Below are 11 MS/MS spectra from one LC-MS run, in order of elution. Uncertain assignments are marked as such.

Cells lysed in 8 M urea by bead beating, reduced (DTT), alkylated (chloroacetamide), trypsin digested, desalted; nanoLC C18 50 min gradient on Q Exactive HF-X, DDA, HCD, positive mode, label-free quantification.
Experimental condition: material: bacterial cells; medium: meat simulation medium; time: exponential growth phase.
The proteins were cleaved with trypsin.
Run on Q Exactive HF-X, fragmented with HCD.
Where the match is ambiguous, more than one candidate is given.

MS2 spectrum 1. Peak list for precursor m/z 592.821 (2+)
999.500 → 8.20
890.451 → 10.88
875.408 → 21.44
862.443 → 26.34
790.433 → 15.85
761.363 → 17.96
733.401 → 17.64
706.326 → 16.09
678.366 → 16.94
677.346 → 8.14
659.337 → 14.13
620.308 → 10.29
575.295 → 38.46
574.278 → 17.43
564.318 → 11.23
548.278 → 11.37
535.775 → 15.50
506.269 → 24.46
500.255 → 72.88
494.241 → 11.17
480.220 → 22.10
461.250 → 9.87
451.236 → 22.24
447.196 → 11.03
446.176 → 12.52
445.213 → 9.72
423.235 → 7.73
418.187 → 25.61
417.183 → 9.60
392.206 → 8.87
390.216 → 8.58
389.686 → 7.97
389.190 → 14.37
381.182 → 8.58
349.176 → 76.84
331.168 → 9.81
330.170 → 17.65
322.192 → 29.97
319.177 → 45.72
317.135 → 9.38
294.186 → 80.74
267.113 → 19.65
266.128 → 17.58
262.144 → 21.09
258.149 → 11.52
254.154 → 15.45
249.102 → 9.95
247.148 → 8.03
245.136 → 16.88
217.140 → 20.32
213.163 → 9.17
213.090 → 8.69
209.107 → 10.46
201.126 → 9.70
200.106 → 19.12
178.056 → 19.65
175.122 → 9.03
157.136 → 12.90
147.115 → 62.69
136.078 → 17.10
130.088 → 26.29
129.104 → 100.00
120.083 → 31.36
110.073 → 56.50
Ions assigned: 147.115 = y1 +K; 294.186 = y2 +F; 506.269 = y4 +PD; 620.308 = y5 +N; 733.401 = y6 +I; 862.443 = y7 +E; 999.500 = y8 +H; 500.255 = y8++; 535.775 = y9++ +A; 322.192 = b3 +LAH; 451.236 = b4 +E; 564.318 = b5 +I; 678.366 = b6 +N; 890.451 = b8 +PD; 129.104 = y1-H2O; 130.088 = y1-NH3; 157.136 = a2; 494.241 = HEIN internal; 110.073 = H immonium; 120.083 = F immonium
Hits:
  LAHEINPDFK picked at isotope +1	0.99

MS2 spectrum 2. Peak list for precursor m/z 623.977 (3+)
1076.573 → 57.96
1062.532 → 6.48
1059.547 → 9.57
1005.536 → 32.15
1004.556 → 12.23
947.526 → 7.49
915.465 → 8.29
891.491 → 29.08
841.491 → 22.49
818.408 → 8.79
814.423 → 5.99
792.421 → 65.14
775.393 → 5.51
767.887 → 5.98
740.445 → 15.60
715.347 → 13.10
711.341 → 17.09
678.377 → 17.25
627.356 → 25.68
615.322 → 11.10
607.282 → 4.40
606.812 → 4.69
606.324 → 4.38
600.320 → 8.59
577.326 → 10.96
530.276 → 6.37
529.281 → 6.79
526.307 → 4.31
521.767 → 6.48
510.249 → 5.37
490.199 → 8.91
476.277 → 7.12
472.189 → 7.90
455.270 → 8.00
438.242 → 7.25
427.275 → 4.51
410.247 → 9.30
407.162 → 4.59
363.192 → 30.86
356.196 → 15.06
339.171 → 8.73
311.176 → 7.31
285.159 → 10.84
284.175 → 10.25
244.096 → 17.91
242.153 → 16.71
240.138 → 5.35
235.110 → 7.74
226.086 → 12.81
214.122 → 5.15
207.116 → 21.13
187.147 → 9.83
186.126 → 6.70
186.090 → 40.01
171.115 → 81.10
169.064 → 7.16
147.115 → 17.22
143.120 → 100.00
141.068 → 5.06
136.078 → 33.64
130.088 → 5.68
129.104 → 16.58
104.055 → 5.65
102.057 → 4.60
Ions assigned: 147.115 = y1 +K; 711.341 = y12++; 767.887 = y13++ +I; 818.408 = y14++ +T; 235.110 = b2 +AY; 129.104 = y1-H2O; 130.088 = y1-NH3; 792.421 = y6-NH3; 207.116 = a2; 102.057 = E immonium; 136.078 = Y immonium
Hits:
  AYTIN[+0.9840]GESHSYEELKK	0.60

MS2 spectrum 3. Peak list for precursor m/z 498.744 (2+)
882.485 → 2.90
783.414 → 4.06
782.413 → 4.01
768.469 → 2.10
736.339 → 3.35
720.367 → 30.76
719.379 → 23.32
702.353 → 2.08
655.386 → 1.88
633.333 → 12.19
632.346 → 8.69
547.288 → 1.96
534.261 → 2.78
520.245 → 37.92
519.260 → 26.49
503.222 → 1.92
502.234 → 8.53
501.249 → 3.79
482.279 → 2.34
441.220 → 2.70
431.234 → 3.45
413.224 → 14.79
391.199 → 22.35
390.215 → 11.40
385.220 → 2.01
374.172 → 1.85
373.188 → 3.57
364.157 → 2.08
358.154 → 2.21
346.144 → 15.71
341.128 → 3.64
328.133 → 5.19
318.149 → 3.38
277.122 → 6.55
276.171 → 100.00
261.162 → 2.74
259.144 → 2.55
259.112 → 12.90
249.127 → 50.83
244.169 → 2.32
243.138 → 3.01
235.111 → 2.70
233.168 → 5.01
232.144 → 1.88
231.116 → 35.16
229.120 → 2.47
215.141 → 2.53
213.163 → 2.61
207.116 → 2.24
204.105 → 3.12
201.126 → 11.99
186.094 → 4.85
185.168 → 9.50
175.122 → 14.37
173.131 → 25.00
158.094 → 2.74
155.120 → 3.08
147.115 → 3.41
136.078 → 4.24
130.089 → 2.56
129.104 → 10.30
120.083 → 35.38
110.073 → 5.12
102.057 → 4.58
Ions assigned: 175.122 = y1 +R; 276.171 = y2 +T; 391.199 = y3 +N[+0.9840]; 520.245 = y4 +E; 633.333 = y5 +L; 720.367 = y6 +S; 277.122 = b2 +EF; 364.157 = b3 +S; 158.094 = y1-NH3; 259.144 = y2-NH3; 373.188 = y3-H2O; 374.172 = y3-NH3; 502.234 = y4-H2O; 503.222 = y4-NH3; 702.353 = y6-H2O; 259.112 = b2-H2O; 346.144 = b3-H2O; 102.057 = a1; 249.127 = a2; 173.131 = SL-CO internal; 201.126 = SL internal; 207.116 = FS-CO internal; 215.141 = LE-CO internal; 235.111 = FS internal; 243.138 = LE internal; 120.083 = F immonium
Hits:
  EFSLEN[+0.9840]TR	0.99

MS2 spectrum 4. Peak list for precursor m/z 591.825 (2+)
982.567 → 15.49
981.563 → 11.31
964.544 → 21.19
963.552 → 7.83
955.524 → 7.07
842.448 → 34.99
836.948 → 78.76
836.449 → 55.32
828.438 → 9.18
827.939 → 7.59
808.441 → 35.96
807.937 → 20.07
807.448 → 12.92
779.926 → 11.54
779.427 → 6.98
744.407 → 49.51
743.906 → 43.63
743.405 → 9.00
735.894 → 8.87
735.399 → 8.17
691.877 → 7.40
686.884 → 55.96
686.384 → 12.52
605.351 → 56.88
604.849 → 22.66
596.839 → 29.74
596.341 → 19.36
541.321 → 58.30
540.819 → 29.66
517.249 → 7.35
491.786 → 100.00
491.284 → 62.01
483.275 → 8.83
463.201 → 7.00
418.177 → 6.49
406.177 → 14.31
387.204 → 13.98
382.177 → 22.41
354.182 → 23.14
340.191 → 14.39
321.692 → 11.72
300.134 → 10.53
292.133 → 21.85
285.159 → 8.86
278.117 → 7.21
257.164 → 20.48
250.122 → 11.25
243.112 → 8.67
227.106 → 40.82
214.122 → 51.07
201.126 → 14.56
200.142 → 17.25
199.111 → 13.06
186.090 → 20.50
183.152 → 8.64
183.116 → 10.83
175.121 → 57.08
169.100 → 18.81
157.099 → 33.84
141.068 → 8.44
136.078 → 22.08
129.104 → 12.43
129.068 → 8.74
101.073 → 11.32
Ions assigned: 175.121 = y1 +R; 842.448 = y7; 227.106 = b2 +PE; 340.191 = b3 +L; 257.164 = y2-NH3; 199.111 = a2
Hits:
  PELPEVENVR picked at isotope +1	0.30

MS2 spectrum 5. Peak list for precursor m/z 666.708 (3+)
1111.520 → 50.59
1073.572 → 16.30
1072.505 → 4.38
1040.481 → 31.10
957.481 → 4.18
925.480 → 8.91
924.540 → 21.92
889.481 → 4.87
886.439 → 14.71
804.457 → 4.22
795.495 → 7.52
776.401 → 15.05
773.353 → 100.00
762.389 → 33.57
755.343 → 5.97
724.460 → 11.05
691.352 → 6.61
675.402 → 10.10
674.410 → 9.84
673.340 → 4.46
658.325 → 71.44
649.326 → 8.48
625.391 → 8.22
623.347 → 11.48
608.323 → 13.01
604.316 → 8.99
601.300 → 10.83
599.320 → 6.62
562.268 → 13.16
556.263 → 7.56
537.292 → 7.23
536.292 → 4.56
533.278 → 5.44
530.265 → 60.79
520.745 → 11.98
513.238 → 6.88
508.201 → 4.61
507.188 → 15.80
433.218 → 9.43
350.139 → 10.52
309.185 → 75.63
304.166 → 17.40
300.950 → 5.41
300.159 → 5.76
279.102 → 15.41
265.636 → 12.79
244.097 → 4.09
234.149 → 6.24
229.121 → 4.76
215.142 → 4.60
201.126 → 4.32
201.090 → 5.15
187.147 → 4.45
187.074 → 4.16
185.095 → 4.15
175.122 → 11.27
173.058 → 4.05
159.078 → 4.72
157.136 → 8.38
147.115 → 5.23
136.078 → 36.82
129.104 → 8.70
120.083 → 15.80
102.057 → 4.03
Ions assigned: 175.122 = y1 +R; 433.218 = y4 +SGN; 562.268 = y5 +E; 776.401 = y7 +TI; 889.481 = y8 +I; 1073.572 = y10 +PS; 537.292 = y10++; 625.391 = b6; 724.460 = b7 +V; 795.495 = b8 +A; 924.540 = b9 +E; 658.325 = y6-NH3; 300.159 = VAE internal; 102.057 = E immonium
Hits:
  RINALGVAEPSITIESGNR picked at isotope +1	0.90

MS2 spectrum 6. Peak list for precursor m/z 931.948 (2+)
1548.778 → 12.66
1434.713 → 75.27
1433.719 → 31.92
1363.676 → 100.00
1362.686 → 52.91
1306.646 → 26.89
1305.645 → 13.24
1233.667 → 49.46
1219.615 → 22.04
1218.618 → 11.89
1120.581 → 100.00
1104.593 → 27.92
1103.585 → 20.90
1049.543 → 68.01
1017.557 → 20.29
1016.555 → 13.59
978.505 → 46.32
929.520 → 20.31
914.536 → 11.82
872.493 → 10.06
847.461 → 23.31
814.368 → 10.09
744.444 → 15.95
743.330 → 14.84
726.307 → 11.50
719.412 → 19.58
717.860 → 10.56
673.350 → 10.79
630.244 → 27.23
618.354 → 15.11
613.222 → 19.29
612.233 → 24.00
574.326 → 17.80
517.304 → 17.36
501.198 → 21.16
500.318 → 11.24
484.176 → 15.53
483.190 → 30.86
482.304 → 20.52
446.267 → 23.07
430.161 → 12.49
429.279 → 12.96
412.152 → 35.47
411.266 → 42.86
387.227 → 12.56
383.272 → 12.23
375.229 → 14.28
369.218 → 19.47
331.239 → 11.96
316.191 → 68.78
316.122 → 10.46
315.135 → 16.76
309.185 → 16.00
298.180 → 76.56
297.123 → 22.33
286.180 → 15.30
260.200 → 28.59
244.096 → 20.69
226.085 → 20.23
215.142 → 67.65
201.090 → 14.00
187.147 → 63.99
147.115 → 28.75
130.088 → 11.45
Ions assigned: 147.115 = y1 +K; 260.200 = y2 +I; 331.239 = y3 +A; 517.304 = y5 +GE; 618.354 = y6 +T; 847.461 = y8 +QT; 978.505 = y9 +M; 1049.543 = y10 +A; 1120.581 = y11 +A; 1233.667 = y12 +I; 1548.778 = y15 +DAE; 244.096 = b2 +EN; 315.135 = b3 +A; 430.161 = b4 +D; 501.198 = b5 +A; 630.244 = b6 +E; 743.330 = b7 +I; 814.368 = b8 +A; 130.088 = y1-NH3; 673.350 = y13-NH3++; 226.085 = b2-H2O; 297.123 = b3-H2O; 412.152 = b4-H2O; 483.190 = b5-H2O; 484.176 = b5-NH3; 612.233 = b6-H2O; 613.222 = b6-NH3; 726.307 = b7-NH3; 201.090 = AE internal
Hits:
  ENADAEIAAMQTTGEAIK	0.90

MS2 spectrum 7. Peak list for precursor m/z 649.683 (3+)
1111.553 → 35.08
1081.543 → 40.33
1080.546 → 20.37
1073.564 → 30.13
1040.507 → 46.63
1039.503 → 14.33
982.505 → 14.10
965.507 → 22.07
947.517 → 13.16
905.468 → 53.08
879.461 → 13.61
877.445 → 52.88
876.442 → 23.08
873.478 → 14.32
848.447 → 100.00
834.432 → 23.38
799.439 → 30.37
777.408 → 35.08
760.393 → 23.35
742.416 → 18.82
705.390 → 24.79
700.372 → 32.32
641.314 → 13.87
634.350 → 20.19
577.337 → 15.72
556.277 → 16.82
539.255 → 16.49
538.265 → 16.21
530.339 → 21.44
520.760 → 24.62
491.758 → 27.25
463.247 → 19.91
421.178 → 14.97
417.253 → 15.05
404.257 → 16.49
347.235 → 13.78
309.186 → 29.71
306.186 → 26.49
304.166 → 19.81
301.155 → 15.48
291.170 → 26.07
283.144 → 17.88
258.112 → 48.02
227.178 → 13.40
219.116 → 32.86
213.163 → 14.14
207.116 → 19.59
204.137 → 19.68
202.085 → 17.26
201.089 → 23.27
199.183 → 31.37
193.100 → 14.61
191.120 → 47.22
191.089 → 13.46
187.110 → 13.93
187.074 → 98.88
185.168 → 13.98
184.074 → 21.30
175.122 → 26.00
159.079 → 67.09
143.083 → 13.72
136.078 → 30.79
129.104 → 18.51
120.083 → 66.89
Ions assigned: nothing assigned
Hits: none found

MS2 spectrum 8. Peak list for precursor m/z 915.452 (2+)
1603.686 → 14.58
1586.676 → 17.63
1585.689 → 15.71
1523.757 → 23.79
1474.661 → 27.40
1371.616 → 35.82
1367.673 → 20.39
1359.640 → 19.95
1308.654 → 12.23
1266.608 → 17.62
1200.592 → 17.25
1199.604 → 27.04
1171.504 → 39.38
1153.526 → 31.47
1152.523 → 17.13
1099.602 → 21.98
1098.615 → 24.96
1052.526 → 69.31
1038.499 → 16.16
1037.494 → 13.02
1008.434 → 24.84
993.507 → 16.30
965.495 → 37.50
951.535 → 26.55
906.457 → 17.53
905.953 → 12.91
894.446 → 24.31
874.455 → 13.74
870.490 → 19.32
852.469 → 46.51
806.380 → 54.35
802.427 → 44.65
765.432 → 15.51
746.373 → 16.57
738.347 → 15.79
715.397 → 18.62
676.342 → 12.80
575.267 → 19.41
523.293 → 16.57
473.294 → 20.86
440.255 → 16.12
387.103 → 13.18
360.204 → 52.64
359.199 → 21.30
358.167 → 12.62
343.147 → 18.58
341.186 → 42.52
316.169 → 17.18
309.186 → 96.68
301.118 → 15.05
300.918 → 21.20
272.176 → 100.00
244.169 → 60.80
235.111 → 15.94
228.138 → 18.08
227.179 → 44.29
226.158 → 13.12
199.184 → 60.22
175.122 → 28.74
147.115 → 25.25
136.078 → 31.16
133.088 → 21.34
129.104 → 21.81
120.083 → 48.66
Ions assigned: 147.115 = y1 +K; 806.380 = y7; 1008.434 = y9 +SD; 1171.504 = y10 +Y; 1371.616 = y12 +SL; 359.199 = b4; 129.104 = y1-H2O; 341.186 = b4-H2O; 440.255 = b5-H2O; 905.953 = p-H2O++; 120.083 = F immonium; 136.078 = Y immonium; 906.457 = p-H2O++ isotope
Hits:
  VSATVSLYSDPEDNGFK picked at isotope +1	0.90

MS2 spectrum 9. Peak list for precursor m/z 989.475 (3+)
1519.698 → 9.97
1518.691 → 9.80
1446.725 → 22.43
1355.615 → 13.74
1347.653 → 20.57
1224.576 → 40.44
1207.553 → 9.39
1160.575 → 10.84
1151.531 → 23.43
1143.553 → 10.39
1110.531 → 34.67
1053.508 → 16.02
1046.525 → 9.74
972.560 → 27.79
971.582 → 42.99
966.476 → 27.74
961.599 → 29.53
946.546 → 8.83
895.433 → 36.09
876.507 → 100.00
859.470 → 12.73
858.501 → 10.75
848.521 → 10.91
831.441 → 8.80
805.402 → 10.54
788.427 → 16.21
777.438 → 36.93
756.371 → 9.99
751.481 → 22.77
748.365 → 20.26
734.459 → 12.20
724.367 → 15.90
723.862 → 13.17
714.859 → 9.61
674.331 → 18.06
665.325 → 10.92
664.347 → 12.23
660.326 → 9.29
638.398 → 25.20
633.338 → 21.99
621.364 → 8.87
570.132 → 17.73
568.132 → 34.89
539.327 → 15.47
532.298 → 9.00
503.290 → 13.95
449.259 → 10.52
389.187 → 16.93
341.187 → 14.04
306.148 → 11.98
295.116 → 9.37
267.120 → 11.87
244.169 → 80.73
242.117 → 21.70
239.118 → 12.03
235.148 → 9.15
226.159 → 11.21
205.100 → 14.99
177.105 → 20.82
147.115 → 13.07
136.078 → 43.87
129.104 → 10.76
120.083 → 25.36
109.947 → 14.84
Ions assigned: 147.115 = y1 +K; 244.169 = y2 +P; 633.338 = y5 +EM[+15.9949]I; 748.365 = y6 +D; 895.433 = y7 +F; 966.476 = y8 +A; 1053.508 = y9 +S; 1110.531 = y10 +G; 1224.576 = y11 +N; 1355.615 = y12 +M; 1518.691 = y13 +Y; 205.100 = b2 +GF; 306.148 = b3 +T; 1151.531 = b11; 1347.653 = b13 +PV; 674.331 = b13++; 1446.725 = b14 +V; 723.862 = b14++; 805.402 = b15++ +Y; 129.104 = y1-H2O; 226.159 = y2-H2O; 831.441 = y7-CH4SO; 1046.525 = y10-CH4SO; 1160.575 = y11-CH4SO; 1207.553 = y11-NH3; 389.187 = b4-H2O; 665.325 = b13-H2O++; 714.859 = b14-H2O++; 177.105 = a2; 239.118 = HT internal; 267.120 = YM-CO internal; 295.116 = YM internal; 120.083 = F immonium; 136.078 = Y immonium; 724.367 = b14++ isotope; 1519.698 = y13 isotope
Hits:
  GFTTGQAYSHTPVVYMNGSAFDEM[+15.9949]IPK picked at isotope +2	0.99

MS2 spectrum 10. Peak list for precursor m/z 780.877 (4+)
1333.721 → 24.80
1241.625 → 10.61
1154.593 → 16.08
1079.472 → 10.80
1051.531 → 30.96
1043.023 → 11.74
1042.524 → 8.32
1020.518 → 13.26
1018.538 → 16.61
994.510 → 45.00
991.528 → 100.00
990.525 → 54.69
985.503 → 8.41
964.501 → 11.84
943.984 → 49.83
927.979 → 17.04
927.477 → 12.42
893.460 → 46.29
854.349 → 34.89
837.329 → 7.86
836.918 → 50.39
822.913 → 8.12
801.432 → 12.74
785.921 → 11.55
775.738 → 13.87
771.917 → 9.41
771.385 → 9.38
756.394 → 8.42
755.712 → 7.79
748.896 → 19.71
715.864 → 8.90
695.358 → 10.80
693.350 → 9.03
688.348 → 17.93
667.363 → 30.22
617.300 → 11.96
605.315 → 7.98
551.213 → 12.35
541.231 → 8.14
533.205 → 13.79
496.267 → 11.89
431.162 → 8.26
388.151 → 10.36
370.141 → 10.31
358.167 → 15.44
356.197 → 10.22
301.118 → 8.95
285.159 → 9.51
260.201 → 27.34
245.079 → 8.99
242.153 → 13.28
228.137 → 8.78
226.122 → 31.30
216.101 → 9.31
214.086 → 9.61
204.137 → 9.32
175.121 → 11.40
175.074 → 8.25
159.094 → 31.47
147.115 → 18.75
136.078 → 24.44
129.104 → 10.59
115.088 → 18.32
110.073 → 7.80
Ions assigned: 147.115 = y1 +K; 260.201 = y2 +I; 1333.721 = y11; 667.363 = y11++; 748.896 = y12++ +Y; 927.477 = y15++ +DEL; 1020.518 = y16++ +W; 755.712 = y18+++ +PQ; 1079.472 = b9; 129.104 = y1-H2O; 837.329 = b7-NH3; 358.167 = DEL internal; 431.162 = WDE internal; 110.073 = H immonium; 136.078 = Y immonium; 159.094 = W immonium; 927.979 = y15++ isotope
Hits:
  VMHEENNPQWDELYPTEEIFKNDIK picked at isotope +2	0.85

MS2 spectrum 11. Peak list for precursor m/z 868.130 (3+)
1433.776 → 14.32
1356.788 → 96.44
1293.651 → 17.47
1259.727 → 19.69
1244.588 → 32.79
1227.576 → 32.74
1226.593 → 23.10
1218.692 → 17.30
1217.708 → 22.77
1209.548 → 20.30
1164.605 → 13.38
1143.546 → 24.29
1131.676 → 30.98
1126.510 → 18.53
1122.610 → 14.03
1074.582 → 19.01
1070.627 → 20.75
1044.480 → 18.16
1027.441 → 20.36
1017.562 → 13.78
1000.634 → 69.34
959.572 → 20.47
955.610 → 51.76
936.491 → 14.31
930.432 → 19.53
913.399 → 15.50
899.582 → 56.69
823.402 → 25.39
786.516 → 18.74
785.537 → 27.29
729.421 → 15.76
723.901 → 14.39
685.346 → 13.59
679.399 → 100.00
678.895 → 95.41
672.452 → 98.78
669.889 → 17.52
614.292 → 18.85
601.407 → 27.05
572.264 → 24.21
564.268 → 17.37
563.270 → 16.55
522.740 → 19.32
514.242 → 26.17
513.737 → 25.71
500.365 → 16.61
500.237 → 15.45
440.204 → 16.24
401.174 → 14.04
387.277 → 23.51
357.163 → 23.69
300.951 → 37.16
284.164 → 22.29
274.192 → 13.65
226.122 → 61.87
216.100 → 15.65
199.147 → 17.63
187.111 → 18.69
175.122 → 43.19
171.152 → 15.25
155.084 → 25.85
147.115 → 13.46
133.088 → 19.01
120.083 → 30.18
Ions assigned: 175.122 = y1 +R; 274.192 = y2 +V; 387.277 = y3 +I; 500.365 = y4 +I; 601.407 = y5 +T; 672.452 = y6 +A; 785.537 = y7 +I; 899.582 = y8 +N; 1000.634 = y9 +T; 1131.676 = y10 +M; 1259.727 = y12 +GA; 1356.788 = y13 +P; 678.895 = y13++; 729.421 = y14++ +T; 216.100 = b2 +QS; 930.432 = b8; 1044.480 = b9 +N; 522.740 = b9++; 1143.546 = b10 +V; 1244.588 = b11 +T; 669.889 = y13-H2O++; 913.399 = b8-NH3; 1027.441 = b9-NH3; 513.737 = b9-H2O++; 1126.510 = b10-NH3; 563.270 = b10-H2O++; 1226.593 = b11-H2O; 1227.576 = b11-NH3; 614.292 = b11-NH3++; 155.084 = PG internal; 226.122 = PGA internal; 357.163 = PGAM internal; 120.083 = F immonium; 514.242 = b9-H2O++ isotope; 679.399 = y13++ isotope
Hits:
  QSDMAHFLNVTPGAMTNIATIIVR picked at isotope +2	0.99